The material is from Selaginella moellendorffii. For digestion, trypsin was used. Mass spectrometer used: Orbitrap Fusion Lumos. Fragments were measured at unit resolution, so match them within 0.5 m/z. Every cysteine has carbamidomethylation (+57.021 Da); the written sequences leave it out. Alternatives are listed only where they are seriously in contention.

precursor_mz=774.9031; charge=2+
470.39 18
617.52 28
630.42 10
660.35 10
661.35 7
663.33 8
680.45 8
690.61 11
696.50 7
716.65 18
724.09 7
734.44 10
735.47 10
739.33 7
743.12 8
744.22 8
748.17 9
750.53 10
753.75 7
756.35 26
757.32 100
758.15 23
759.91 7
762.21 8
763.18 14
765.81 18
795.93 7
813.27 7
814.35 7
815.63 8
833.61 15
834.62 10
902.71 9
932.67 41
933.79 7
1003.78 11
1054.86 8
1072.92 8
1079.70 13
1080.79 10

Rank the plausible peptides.
[+42.0106]-M[+15.9949]ESAGEAVVFPLLK [99%]

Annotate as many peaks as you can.
470.39 = y(4); 617.52 = y(5); 663.33 = b(6); 716.65 = y(6); 734.44 = b(7); 833.61 = b(8); 834.62 = b(8) isotope; 932.67 = b(9); 933.79 = b(9) isotope; 1054.86 = y(10)-H2O; 1072.92 = y(10); 1079.70 = b(10); 1080.79 = b(10) isotope